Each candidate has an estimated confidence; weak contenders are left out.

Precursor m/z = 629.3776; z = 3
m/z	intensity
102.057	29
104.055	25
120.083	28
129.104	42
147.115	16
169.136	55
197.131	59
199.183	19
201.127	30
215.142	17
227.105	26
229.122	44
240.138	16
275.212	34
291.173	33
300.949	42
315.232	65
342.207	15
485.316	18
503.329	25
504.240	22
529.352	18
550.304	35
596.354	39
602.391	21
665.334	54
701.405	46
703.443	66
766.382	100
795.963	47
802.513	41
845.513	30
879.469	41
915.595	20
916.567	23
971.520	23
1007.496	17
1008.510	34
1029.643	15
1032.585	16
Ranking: no peptide assigned
Measured neutral mass: 1885.111 Da

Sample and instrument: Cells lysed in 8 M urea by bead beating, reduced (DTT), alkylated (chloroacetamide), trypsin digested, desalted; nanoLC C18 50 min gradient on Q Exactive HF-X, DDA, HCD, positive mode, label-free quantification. Recorded for this sample: material: bacterial cells; medium: meat simulation medium; time: exponential growth phase. The enzyme used for digestion was trypsin. Run on Q Exactive HF-X, fragmented with HCD.